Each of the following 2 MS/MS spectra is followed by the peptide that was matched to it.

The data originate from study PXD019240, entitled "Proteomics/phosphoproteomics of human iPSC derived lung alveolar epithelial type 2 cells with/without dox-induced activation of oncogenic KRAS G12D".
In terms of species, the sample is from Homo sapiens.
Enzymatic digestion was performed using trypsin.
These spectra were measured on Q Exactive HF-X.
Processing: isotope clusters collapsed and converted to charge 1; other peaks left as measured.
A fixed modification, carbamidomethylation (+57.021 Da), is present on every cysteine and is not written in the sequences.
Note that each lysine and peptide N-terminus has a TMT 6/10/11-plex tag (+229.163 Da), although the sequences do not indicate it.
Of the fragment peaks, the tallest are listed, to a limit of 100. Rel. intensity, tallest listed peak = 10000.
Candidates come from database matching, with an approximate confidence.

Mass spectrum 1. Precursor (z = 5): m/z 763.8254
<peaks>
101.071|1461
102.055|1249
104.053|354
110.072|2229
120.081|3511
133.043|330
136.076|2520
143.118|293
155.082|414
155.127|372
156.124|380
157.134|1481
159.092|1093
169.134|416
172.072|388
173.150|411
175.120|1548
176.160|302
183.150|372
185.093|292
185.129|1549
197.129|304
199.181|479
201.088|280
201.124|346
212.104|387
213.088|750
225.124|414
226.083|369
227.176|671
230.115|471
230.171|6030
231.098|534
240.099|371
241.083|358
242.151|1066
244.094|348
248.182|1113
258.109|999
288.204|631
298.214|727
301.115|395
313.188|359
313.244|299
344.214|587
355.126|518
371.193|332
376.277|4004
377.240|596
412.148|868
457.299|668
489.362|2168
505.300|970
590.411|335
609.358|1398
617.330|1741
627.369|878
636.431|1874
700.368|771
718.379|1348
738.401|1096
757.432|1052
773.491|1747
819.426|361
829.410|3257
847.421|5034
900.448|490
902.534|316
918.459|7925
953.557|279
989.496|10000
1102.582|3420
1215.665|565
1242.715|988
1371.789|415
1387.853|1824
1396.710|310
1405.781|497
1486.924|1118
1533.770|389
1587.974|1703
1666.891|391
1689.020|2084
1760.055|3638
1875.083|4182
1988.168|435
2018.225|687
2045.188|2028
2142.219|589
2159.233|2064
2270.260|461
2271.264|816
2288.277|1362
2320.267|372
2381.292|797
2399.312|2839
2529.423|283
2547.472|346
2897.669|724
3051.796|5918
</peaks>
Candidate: NLCTEAALLALQENGLDATTVKQEHFLK
Estimated probability: 0.99
PTMs: only the fixed ones
What each peak is: 376.28 -> y1; 489.36 -> y2; 636.43 -> y3; 773.49 -> y4; 902.53 -> y5; 1387.85 -> y7; 1486.92 -> y8; 1587.97 -> y9; 1689.02 -> y10; 1760.06 -> y11; 1875.08 -> y12; 1988.17 -> y13; 2045.19 -> y14; 2159.23 -> y15; 2288.28 -> y16; 2529.42 -> y18; 2897.67 -> y22; 344.21 -> b1; 457.30 -> b2; 617.33 -> b3; 718.38 -> b4; 847.42 -> b5; 918.46 -> b6; 989.50 -> b7; 1102.58 -> b8; 1215.67 -> b9; 2142.22 -> y15-NH3; 2270.26 -> y16-H2O; 2271.26 -> y16-NH3; 2399.31 -> y17-NH3; 700.37 -> b4-H2O; 829.41 -> b5-H2O; 900.45 -> b6-H2O; 819.43 -> a5; 157.13 -> internal AL-CO; 172.07 -> internal NG; 185.13 -> internal AL; 199.18 -> internal LL-CO; 201.09 -> internal EA; 201.12 -> internal TV; 213.09 -> internal TE-H2O; 226.08 -> internal EN-H2O; 227.18 -> internal LL; 230.12 -> internal QE-CO; 231.10 -> internal TE; 240.10 -> internal QE-H2O; 242.15 -> internal LQ; 244.09 -> internal EN; 258.11 -> internal QE; 298.21 -> internal ALL; 301.12 -> internal ENG; 313.19 -> internal ALQ; 371.19 -> internal LQE; 101.07 -> imm Q; 102.06 -> imm E; 110.07 -> imm H; 120.08 -> imm F; 133.04 -> imm C(cam); 230.17 -> intact tag

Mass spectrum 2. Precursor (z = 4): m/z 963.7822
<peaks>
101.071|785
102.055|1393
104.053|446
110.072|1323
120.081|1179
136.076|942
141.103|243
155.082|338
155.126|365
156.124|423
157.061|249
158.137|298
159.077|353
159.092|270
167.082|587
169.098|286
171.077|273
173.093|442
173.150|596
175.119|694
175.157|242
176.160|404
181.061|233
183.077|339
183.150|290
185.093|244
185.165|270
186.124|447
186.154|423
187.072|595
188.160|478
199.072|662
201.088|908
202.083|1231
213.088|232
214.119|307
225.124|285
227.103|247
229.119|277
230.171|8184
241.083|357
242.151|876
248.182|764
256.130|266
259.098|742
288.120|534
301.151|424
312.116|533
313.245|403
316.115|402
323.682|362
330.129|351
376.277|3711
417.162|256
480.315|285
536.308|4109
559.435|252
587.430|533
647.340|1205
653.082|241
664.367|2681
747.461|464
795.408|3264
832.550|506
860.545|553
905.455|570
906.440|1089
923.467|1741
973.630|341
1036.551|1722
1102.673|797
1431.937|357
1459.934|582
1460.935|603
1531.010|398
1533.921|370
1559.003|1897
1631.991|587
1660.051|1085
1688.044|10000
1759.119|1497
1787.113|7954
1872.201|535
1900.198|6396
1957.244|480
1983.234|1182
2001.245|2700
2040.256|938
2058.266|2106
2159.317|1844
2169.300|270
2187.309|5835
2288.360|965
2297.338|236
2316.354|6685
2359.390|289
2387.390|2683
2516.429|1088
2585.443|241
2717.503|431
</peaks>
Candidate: KCLLEKVEVITGEEAESNVLQMQCK
Estimated probability: 0.99
PTMs: only the fixed ones
What each peak is: 376.28 -> y1; 536.31 -> y2; 664.37 -> y3; 795.41 -> y4; 923.47 -> y5; 1036.55 -> y6; 587.43 -> b1; 747.46 -> b2; 860.55 -> b3; 973.63 -> b4; 1102.67 -> b5; 1459.93 -> b6; 1559.00 -> b7; 1688.04 -> b8; 1787.11 -> b9; 1900.20 -> b10; 2001.25 -> b11; 2058.27 -> b12; 2187.31 -> b13; 2316.35 -> b14; 2387.39 -> b15; 2516.43 -> b16; 2717.50 -> b18; 647.34 -> y3-NH3; 906.44 -> y5-NH3; 1983.23 -> b11-H2O; 2040.26 -> b12-H2O; 2169.30 -> b13-H2O; 2585.44 -> b17-H2O; 559.44 -> a1; 832.55 -> a3; 1431.94 -> a6; 1531.01 -> a7; 1660.05 -> a8; 1759.12 -> a9; 1872.20 -> a10; 2159.32 -> a13; 2288.36 -> a14; 2359.39 -> a15; 159.08 -> internal TG; 173.09 -> internal EA-CO; 183.08 -> internal EA-H2O; 186.12 -> internal NV-CO; 187.07 -> internal GE; 201.09 -> internal EA; 202.08 -> internal SN; 214.12 -> internal NV; 229.12 -> internal VE; 242.15 -> internal LQ; 288.12 -> internal TGE; 301.15 -> internal SNV; 316.12 -> internal GEE; 330.13 -> internal EEA; 417.16 -> internal TGEE; 101.07 -> imm Q; 102.06 -> imm E; 104.05 -> imm M; 230.17 -> intact tag; 1460.94 -> b6 isotope